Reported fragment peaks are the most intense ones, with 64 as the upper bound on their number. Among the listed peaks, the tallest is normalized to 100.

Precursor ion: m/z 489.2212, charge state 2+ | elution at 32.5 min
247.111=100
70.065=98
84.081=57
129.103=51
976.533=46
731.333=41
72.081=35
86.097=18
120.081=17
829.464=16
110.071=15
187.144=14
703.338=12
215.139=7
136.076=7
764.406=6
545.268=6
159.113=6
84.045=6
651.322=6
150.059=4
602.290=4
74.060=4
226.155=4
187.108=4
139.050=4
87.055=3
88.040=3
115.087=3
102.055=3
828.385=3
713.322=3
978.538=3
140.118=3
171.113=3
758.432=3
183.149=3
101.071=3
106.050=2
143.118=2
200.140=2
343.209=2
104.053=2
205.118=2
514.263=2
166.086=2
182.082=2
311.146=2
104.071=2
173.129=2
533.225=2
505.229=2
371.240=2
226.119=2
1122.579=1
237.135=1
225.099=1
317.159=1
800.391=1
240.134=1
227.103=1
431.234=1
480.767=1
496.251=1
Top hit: SVRSDGEPM
Confidence: 0.99
Chemical formula: C38H64N12O16S
Calculated mass: 976.4284 Da
Mass error: -0.6 ppm
Share of listed intensity explained: 50%
Backbone bonds with an ion: 6 of 8
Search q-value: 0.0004
Order not fixed by the main ion series: S1-V2, S4-D5
Peak identities: imm. P = 70.065; imm. V = 72.081; imm. E-H2O = 84.045; imm. D = 88.040; imm. E = 102.055; imm. M = 104.053; y1 = 150.059; a2 = 159.113; b2 = 187.108; internal-EP = 227.103; y2 = 247.111; b3 = 343.209; b5 = 545.268; b6 = 602.290; a7 = 703.338; b7-H2O = 713.322; b7 = 731.333; a8 = 800.391; b8 = 828.385

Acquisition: Organisms in this study: Homo sapiens and Human immunodeficiency virus 1. Recorded for this sample: strain: CD4.221-C*12:02; material: B lymphoblastoid cells; treatment: HIV-1 NL4-3 PolV472A infection; genotype: virus Pol V472A mutant; time: 3 days post infection; extract: HLA class I peptides (W6/32 immunoprecipitation); fraction: even fraction pool. There was no protease digestion in this experiment. Acquired on Q Exactive HF.